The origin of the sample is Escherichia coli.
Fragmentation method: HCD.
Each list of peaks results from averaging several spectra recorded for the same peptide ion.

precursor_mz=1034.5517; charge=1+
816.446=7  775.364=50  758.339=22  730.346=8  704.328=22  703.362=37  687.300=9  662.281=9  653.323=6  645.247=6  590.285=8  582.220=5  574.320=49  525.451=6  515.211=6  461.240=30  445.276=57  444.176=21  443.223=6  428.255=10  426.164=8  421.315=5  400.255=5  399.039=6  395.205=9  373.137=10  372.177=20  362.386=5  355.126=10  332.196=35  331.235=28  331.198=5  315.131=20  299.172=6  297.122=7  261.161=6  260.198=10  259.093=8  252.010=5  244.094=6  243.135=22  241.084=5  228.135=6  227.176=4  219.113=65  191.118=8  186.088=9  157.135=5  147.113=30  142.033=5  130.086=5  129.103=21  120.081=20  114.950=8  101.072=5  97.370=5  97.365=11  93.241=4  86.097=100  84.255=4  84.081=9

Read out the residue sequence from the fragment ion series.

Precursor m/z 1034.5517, charge 1+, neutral mass 1033.544 Da.

y ladder, starting at 19.018 for water plus a proton, read from the C-terminus:
y1 147.113: +128.095 = K
y2 260.198: +113.085 = L/I
y3 331.235: +71.037 = A
y4 445.276: +114.041 = N
y5 574.320: +129.044 = E
y6 703.362: +129.042 = E
y7 816.446: +113.084 = L/I
What remains between the final y ion and the whole peptide (MH+)? 218.11 = possibly A + F

b series, reading in from the N-terminus, initial value a proton (1.007):
b2 219.113: +218.106 = possibly A + F
b3 332.196: +113.083 = L/I
b4 461.240: +129.044 = E
b5 590.285: +129.045 = E
b6 704.328: +114.043 = N
b7 775.364: +71.036 = A
MH+ minus water minus the last b ion: 241.18 = possibly K + L/I

Putting the steps together: <218.106>LEENALK. This is not a full sequence. Each L may be isoleucine.

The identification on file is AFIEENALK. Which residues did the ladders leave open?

AF weighs 218.106, for the gap of 218.106.
Its calculated mass is 1033.544 Da, and the precursor gives 1033.544.

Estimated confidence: 99%
Fragment annotation:
m/z 84.081: imm. K-NH3
m/z 86.097: imm. L/I
m/z 120.081: imm. F
m/z 129.103: y1-H2O
m/z 147.113: y1
m/z 186.088: int. NA
m/z 191.118: a2
m/z 219.113: b2
m/z 241.084: int. EE-H2O
m/z 243.135: int. IE
m/z 244.094: int. EN
m/z 259.093: int. EE
m/z 260.198: y2
m/z 261.161: int. FI
m/z 297.122: int. ENA-H2O
m/z 299.172: int. NAL
m/z 315.131: int. ENA
m/z 331.235: y3
m/z 332.196: b3
m/z 355.126: int. EEN-H2O
m/z 372.177: int. IEE
m/z 373.137: int. EEN
m/z 428.255: y4-NH3
m/z 444.176: int. EENA
m/z 445.276: y4
m/z 461.240: b4
m/z 574.320: y5
m/z 590.285: b5
m/z 687.300: b6-NH3
m/z 703.362: y6
m/z 704.328: b6
m/z 758.339: b7-NH3
m/z 775.364: b7
m/z 816.446: y7